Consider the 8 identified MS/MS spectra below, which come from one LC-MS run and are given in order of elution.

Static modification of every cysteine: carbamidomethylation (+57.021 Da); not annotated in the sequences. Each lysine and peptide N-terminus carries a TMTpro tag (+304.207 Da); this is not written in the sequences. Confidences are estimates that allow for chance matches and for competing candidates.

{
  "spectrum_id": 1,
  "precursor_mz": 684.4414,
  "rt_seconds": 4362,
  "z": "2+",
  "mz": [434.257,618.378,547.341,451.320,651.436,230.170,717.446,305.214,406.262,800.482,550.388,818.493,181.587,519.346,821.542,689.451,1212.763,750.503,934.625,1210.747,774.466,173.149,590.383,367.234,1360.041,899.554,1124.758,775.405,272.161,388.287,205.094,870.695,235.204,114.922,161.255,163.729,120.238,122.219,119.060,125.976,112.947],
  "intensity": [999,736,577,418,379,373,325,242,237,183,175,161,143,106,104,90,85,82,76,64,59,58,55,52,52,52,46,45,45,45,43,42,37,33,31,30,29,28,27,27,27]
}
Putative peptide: EIAVTVK
Estimated probability: 99%
Other contenders: nothing close
Bonds covered: 6 of 6
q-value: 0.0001
Order not shown by the fragments: none
Assignments:
mz,ion
272.161,internal-AVT
305.214,tag ion
406.262,a1
434.257,b1
451.320,y1
519.346,a2
547.341,b2
550.388,y2
590.383,a3
618.378,b3
651.436,y3
689.451,a4
717.446,b4
750.503,y4
800.482,b5-H2O
818.493,b5
821.542,y5
899.554,b6-H2O
934.625,y6

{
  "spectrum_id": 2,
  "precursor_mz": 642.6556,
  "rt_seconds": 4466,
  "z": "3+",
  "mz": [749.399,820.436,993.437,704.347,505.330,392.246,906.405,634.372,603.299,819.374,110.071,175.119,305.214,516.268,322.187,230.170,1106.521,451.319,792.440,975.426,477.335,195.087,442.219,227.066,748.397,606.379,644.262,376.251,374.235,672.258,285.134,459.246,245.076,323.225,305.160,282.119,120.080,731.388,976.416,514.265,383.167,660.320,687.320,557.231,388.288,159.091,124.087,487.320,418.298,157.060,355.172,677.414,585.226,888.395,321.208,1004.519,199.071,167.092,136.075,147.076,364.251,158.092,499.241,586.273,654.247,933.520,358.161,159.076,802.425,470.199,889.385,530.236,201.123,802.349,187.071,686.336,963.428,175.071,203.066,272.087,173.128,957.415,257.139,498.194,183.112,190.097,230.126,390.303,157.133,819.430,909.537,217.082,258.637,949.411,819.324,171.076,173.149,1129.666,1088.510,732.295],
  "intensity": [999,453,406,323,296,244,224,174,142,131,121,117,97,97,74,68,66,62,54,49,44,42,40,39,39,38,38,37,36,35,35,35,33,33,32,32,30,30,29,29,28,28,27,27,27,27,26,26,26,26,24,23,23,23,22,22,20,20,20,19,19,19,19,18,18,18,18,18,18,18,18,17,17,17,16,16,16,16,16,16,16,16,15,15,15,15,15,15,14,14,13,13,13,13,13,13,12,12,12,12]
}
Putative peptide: SLEDALSSDTSGHFR
Estimated probability: 99%
Other contenders: nothing close
Bonds covered: 14 of 14
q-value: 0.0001
Order not shown by the fragments: none
Assignments:
mz,ion
110.071,Imm-H
120.080,Imm-F
147.076,internal-SS-CO
157.060,internal-SS-H2O
158.092,y1-NH3
159.076,internal-DA-CO
167.092,internal-GH-CO
173.128,internal-LS-CO
175.071,internal-SS
175.119,y1
183.112,internal-LS-H2O
187.071,internal-DA
195.087,internal-GH
199.071,internal-DT-H2O
201.123,internal-LS
203.066,internal-SD
217.082,internal-DT
227.066,internal-ED-H2O
230.126,y3^2+
245.076,internal-ED
257.139,internal-HF-CO
258.637,y4^2+
282.119,internal-SGH
285.134,internal-HF
305.160,y2-NH3
305.214,tag ion
322.187,y2
358.161,internal-LED
364.251,a1
383.167,internal-TSGH
392.246,b1
442.219,y3-NH3
459.246,y3
477.335,a2
487.320,b2-H2O
499.241,y4-NH3
505.330,b2
516.268,y4
586.273,y5-NH3
603.299,y5
606.379,a3
634.372,b3
686.336,y6-H2O
687.320,y6-NH3
704.347,y6
731.388,b4-H2O
749.399,b4
792.440,a5
802.349,y7-NH3
802.425,b5-H2O
819.374,y7
820.436,b5
888.395,y8-H2O
889.385,y8-NH3
906.405,y8
933.520,b6
975.426,y9-H2O
976.416,y9-NH3
993.437,y9
1088.510,y10-H2O
1106.521,y10

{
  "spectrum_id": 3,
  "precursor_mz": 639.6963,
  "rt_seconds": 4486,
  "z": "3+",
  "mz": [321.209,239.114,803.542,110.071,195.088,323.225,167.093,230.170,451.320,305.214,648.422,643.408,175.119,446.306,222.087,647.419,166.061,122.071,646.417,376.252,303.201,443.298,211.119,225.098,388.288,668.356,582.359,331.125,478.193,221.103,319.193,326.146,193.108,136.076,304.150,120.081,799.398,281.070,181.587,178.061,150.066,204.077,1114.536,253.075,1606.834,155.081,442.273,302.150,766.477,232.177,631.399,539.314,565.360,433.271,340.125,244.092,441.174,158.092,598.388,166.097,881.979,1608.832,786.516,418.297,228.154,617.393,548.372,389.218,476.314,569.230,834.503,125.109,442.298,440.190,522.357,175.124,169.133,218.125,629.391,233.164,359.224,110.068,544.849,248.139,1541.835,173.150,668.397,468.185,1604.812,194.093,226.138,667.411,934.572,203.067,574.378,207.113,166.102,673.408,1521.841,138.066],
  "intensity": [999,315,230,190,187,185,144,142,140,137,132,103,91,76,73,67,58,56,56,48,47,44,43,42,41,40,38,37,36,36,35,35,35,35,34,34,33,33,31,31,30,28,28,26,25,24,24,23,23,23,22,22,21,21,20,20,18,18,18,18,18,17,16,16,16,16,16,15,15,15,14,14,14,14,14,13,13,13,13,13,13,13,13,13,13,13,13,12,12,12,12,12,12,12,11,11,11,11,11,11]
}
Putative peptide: AYEMLSDPVKR
Estimated probability: 90%
Other contenders: nothing close
Bonds covered: 6 of 10
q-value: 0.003
Order not shown by the fragments: L5-D7, P8-K10
Assignments:
mz,ion
136.076,Imm-Y
158.092,y1-NH3
175.119,y1
305.214,tag ion
376.252,b1
539.314,b2
668.356,b3
786.516,y4-NH3
799.398,b4
803.542,y4
1114.536,b7
1541.835,y10

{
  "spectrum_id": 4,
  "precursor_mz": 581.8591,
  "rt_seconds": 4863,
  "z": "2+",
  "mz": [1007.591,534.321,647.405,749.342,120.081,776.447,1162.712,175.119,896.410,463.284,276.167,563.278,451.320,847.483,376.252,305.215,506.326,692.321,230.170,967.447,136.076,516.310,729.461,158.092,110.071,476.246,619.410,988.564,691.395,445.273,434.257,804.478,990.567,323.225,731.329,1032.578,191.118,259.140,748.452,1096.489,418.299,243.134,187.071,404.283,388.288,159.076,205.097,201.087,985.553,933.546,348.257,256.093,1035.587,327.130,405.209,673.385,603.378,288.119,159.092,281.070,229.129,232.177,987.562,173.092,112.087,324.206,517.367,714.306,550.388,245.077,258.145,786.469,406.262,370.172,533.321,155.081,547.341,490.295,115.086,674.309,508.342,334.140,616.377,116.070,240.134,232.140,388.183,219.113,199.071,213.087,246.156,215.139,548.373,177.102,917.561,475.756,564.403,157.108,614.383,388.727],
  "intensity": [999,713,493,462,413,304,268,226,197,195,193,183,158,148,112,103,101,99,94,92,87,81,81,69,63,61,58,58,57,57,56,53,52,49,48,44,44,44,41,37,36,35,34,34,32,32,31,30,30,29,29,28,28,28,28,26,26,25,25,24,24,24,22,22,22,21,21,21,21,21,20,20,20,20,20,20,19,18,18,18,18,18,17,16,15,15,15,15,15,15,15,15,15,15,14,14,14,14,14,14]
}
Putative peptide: EIGSLLAR
Estimated probability: 90%
Other contenders: nothing close
Bonds covered: 6 of 7
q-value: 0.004
Order not shown by the fragments: G3-S4
Assignments:
mz,ion
112.087,Imm-R-NH3
157.108,y1-H2O
158.092,y1-NH3
175.119,y1
229.129,y2-NH3
246.156,y2
305.215,tag ion
406.262,a1
434.257,b1
547.341,b2
616.377,y6
673.385,b4-H2O
691.395,b4
729.461,y7
786.469,b5-H2O
804.478,b5
917.561,b6
1162.712,p

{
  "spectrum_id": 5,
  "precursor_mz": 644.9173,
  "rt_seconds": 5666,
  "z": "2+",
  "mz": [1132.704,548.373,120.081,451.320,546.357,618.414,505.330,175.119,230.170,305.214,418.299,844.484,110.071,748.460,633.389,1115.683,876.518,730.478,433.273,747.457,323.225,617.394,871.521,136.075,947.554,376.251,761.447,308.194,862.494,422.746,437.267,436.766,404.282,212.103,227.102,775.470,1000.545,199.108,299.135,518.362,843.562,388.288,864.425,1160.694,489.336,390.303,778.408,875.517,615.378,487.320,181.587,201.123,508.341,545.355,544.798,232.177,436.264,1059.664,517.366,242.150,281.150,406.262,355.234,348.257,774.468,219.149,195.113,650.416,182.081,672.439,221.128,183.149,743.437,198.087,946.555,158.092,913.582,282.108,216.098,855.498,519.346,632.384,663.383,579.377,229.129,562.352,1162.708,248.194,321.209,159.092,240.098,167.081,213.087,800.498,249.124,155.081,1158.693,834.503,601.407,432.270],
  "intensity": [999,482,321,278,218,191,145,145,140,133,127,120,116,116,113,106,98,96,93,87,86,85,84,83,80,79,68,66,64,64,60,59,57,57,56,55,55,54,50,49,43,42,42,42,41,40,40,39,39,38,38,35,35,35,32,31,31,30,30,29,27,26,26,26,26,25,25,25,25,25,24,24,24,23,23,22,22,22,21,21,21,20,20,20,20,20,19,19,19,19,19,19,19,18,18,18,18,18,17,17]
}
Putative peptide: ALQLIVTAR
Estimated probability: 90%
Other contenders: nothing close
Bonds covered: 6 of 8
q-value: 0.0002
Order not shown by the fragments: V6-A8
Assignments:
mz,ion
158.092,y1-NH3
175.119,y1
229.129,y2-NH3
305.214,tag ion
348.257,a1
376.251,b1
489.336,b2
617.394,b3
672.439,y6
730.478,b4
800.498,y7
843.562,b5
913.582,y8

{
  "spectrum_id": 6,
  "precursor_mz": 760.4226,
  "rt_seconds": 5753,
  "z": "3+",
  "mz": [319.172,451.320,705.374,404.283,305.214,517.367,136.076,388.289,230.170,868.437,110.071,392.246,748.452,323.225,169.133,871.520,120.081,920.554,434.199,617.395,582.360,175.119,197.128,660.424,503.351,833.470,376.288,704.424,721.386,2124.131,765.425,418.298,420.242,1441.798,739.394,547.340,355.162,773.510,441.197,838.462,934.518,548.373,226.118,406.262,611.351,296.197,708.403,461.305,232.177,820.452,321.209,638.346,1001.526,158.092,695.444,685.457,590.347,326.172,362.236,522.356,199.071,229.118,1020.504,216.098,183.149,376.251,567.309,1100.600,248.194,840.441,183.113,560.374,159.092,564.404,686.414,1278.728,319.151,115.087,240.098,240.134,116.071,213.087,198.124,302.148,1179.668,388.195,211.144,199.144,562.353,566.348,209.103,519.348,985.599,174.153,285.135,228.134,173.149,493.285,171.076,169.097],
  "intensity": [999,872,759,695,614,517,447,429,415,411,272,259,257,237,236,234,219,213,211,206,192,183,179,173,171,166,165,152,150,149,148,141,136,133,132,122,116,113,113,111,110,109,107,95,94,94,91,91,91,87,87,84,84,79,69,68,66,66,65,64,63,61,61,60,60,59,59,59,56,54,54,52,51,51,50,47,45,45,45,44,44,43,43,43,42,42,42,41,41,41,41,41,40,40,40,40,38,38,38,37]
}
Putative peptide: DFATVYVEAIKDSGR
Estimated probability: 99%
Other contenders: nothing close
Bonds covered: 10 of 14
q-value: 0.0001
Order not shown by the fragments: E8-K11, S13-G14
Assignments:
mz,ion
120.081,Imm-F
136.076,Imm-Y
158.092,y1-NH3
175.119,y1
302.148,y3-NH3
305.214,tag ion
319.172,y3
392.246,a1
420.242,b1
434.199,y4
567.309,b2
638.346,b3
721.386,b4-H2O
739.394,b4
748.452,internal-IKDS
820.452,b5-H2O
838.462,b5
1001.526,b6
1100.600,b7
1179.668,y8
1278.728,y9
1441.798,y10
Another precursor seems to contribute: VVNSETPVVVDFHAQWCGPCK, 4+, precursor 760.14. Ions: y1 451.320, b2 503.351, y2 611.351, b3 617.395, b4 704.424, y3 708.403, y4 765.425, b5 833.470, b6 934.518

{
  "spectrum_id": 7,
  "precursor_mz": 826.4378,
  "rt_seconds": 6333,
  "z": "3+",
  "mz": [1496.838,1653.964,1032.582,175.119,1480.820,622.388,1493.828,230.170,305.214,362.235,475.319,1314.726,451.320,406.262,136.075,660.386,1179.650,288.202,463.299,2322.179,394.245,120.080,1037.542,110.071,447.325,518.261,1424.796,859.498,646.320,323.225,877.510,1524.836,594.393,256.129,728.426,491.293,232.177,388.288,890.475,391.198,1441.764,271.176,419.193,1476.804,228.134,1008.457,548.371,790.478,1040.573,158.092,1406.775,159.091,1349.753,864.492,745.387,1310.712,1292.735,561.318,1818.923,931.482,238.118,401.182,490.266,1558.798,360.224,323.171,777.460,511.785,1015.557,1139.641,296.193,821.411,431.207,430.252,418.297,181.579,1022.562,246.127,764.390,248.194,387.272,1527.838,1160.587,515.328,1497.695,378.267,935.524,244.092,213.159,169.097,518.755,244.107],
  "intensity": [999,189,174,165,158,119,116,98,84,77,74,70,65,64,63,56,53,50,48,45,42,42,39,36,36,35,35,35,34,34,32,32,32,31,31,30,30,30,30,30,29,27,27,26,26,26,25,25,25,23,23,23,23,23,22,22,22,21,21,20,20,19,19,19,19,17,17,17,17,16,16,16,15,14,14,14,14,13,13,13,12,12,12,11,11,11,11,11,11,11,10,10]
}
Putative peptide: WGTDEDKFTEVLCLR
Estimated probability: 90%
Other contenders: nothing close
Bonds covered: 9 of 14
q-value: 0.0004
Order not shown by the fragments: G2-D4, E5-D6, T9-E10, L12-C13
Assignments:
mz,ion
120.080,Imm-F
158.092,y1-NH3
159.091,Imm-W
175.119,y1
271.176,y2-NH3
288.202,y2
305.214,tag ion
431.207,y3-NH3
463.299,a1
491.293,b1
561.318,y4
660.386,y5
764.390,b4
890.475,y7
1008.457,b6
1037.542,y8

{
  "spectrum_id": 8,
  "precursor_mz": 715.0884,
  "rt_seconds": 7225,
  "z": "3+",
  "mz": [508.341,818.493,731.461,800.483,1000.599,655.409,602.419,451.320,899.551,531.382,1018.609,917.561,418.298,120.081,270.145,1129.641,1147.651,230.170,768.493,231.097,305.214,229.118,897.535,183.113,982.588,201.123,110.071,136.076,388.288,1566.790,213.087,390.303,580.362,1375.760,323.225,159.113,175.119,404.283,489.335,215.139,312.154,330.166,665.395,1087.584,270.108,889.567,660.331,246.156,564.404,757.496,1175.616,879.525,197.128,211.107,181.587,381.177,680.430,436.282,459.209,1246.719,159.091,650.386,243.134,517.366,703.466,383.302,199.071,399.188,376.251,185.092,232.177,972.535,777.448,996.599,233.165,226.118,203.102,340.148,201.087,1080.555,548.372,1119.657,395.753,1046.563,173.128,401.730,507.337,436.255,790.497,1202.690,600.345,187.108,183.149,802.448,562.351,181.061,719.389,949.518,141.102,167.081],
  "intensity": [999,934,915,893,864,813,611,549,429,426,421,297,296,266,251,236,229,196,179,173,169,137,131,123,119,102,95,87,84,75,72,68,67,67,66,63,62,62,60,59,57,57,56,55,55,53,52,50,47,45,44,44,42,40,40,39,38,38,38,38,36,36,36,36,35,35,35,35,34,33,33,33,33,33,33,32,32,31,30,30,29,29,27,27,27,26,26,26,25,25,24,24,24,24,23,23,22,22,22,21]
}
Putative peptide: LLAESVTEVEIFGK
Estimated probability: 99%
Other contenders: nothing close
Bonds covered: 13 of 13
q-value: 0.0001
Order not shown by the fragments: none
Assignments:
mz,ion
120.081,Imm-F
159.113,internal-SV-CO
173.128,internal-VT-CO
183.113,internal-VT-H2O
187.108,internal-SV
201.087,internal-AE
201.123,internal-VT
203.102,internal-TE-CO
211.107,internal-EV-H2O
213.087,internal-TE-H2O
215.139,internal-EI-CO
229.118,internal-EV
231.097,internal-TE
243.134,internal-EI
305.214,tag ion
312.154,internal-VTE-H2O
330.166,internal-VTE
390.303,a1
418.298,b1
451.320,y1
459.209,internal-TEVE
508.341,y2
531.382,b2
602.419,b3
655.409,y3
703.466,a4
731.461,b4
768.493,y4
790.497,a5
800.483,b5-H2O
818.493,b5
879.525,y5-H2O
889.567,a6
897.535,y5
899.551,b6-H2O
917.561,b6
996.599,y6
1000.599,b7-H2O
1018.609,b7
1119.657,a8
1129.641,b8-H2O
1147.651,b8
1246.719,b9
1375.760,b10

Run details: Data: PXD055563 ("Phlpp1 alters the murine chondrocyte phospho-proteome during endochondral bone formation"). Sample: Mus musculus. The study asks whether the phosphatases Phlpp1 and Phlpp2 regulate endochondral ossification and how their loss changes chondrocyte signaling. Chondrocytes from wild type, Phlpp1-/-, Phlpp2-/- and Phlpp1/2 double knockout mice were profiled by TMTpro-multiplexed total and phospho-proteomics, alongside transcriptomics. Experimental condition: material: chondrocytes; extract: total protein (unenriched); fraction: 08. Digestion enzyme: trypsin. Tandem mass spectra were obtained on Orbitrap Fusion Lumos.